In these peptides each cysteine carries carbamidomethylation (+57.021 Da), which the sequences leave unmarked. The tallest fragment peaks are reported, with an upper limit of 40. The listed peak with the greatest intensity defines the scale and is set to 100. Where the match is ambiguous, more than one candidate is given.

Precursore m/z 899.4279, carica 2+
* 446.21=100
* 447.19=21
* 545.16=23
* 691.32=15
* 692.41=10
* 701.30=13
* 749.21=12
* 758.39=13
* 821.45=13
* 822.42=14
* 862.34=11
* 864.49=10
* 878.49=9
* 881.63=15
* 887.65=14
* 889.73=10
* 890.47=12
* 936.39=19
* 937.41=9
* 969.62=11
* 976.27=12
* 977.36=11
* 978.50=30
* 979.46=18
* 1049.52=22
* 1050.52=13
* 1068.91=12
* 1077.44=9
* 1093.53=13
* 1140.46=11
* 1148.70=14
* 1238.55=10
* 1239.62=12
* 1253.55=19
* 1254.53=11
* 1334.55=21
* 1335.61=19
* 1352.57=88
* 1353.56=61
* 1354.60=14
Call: SDSSCLVLDYLVPDSK 0.90
PTMs: only the fixed ones; Theoretical neutral mass: 1796.8502 Da; Bond coverage: 7 of 15; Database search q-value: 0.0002; Precursor neutral mass: 1796.841 Da; Residues the ladder does not order: S1-L6, P13-K16
Ion assignments:
m/z 446.21: y4
m/z 1352.57: b12
m/z 1353.56: b12 M+1
m/z 545.16: y5
m/z 1049.52: y9
m/z 447.19: y4 M+1
m/z 1334.55: b12-H2O
m/z 1335.61: b12-H2O M+1
m/z 936.39: y8
m/z 1253.55: b11
m/z 1148.70: y10
m/z 1050.52: y9 M+1
m/z 821.45: y7
m/z 890.47: p-H2O 2+
m/z 749.21: b7
m/z 862.34: b8
m/z 1140.46: b10
m/z 1254.53: b11 M+1
m/z 937.41: y8 M+1

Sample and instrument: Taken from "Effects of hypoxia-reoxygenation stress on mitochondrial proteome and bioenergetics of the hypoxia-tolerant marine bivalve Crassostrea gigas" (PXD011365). Sample source (organism): Magallana gigas. Sample conditions: material: gill mitochondria; extract: phosphoprotein-enriched mitochondrial proteins. Peptides were generated by digestion with trypsin. Low-resolution MS/MS; allow 0.5 m/z on fragment masses.